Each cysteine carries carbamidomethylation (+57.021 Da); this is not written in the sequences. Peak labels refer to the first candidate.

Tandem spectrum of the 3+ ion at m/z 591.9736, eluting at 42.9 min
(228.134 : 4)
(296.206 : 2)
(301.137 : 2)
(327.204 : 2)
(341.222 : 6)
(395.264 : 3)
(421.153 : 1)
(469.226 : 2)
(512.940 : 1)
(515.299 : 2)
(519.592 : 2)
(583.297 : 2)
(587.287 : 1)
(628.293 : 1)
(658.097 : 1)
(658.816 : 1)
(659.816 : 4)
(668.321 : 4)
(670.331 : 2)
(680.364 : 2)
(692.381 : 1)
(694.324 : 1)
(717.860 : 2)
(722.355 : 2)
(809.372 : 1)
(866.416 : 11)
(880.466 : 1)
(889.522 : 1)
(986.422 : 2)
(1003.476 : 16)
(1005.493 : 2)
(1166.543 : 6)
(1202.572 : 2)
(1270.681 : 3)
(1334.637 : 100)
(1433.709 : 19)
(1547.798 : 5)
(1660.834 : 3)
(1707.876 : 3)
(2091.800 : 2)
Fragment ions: 1334.637 y11; 1433.709 y12; 1003.476 y8; 866.416 y7; 1166.543 y9; 341.222 b3; 228.134 b2; 1660.834 y14; 680.364 y5; 670.331 b12(2+); 327.204 internal-NIV; 658.816 y11-H2O(2+)
Top hit: LNIVPAYHGEMNFLR (prob. 99%)
Modifications: none
Calculated monoisotopic mass: 1772.9032 Da
Error: -2.4 ppm
Explained intensity: 74%
Bonds covered: 9 of 14
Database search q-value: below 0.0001
Taxon: Flavobacterium johnsoniae
Measured neutral mass: 1772.899 Da

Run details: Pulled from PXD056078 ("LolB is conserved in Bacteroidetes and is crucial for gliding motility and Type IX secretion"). The sample derives from Flavobacterium johnsoniae. Digestion was done with trypsin. The peptides were measured on timsTOF Pro.